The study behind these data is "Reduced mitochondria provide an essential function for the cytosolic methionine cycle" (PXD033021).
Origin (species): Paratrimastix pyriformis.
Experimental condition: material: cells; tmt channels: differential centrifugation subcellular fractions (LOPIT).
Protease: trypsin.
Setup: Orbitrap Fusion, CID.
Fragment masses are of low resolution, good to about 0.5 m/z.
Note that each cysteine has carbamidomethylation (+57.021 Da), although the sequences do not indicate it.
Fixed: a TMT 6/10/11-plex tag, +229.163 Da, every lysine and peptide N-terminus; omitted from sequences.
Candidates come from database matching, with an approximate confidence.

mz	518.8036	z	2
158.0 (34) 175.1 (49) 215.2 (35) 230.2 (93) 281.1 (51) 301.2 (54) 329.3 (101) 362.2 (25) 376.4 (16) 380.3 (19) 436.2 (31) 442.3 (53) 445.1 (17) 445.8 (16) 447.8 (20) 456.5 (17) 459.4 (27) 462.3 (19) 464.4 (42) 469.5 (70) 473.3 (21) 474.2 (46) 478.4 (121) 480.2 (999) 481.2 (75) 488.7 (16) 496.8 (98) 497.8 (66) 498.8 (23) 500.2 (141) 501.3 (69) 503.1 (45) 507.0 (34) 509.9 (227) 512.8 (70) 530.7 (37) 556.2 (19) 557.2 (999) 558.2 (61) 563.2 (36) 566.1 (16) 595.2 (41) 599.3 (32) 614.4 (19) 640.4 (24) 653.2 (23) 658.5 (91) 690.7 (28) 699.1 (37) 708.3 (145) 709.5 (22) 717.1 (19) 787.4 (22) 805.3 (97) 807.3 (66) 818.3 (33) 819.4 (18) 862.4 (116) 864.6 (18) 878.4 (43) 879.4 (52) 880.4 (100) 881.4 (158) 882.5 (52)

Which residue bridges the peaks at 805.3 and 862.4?
The difference is 57.1, which corresponds to glycine (G), residue mass 57.0.

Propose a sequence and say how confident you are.
VLDTFGR
Match confidence: 99%

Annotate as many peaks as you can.
- 480.2: y4
- 557.2: b3
- 509.9: p-18^2
- 708.3: y6
- 862.4: b6
- 329.3: b1
- 805.3: b5
- 658.5: b4
- 481.2: y4 isotope
- 558.2: b3 isotope
- 301.2: a1
- 442.3: b2
- 175.1: y1
- 595.2: y5
- 215.2: y2-17
- 158.0: y1-17
- 362.2: y3-17
- 640.4: b4-18
- 787.4: b5-18

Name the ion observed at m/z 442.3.
The peak at m/z 442.3 is the ion b2, which here means the first 2 residues (VL), charge 1+.

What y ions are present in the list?
y1, y4, y5 and y6.